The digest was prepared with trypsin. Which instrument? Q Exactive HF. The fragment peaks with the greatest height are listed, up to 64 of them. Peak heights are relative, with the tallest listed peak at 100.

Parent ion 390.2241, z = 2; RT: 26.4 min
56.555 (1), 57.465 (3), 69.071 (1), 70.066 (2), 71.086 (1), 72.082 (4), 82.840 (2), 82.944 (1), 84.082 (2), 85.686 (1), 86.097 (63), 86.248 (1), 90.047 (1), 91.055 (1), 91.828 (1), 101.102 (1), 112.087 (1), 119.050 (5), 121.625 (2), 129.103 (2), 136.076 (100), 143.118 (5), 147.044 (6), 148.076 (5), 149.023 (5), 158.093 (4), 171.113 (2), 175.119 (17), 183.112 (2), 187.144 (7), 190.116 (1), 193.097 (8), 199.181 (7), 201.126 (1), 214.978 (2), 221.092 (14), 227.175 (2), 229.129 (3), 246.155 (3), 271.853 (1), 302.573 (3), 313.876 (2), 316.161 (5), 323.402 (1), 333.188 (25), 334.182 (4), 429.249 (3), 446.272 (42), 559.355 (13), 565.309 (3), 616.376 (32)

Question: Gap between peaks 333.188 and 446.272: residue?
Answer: gap=113.084; residue=leucine or isoleucine (L/I); residue mass=113.084

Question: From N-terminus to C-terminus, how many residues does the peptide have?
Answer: A total of 7 residues.

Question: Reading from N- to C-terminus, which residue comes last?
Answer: Residue: arginine (R).

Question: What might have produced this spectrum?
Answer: YGIISAR
How sure: 99%
Alternatives: none found

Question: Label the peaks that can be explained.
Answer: 175.119 [y1], 246.155 [y2], 333.188 [y3], 446.272 [y4], 559.355 [y5], 616.376 [y6], 221.092 [b2], 158.093 [y1-NH3], 229.129 [y2-NH3], 429.249 [b4-H2O], 193.097 [a2], 143.118 [internal GI-CO], 171.113 [internal GI], 199.181 [internal II-CO], 227.175 [internal II], 86.097 [immonium L/I], 112.087 [immonium R-NH3], 136.076 [immonium Y]

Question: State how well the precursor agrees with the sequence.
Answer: m/z (calc) = 390.2241; error = -0.1 ppm.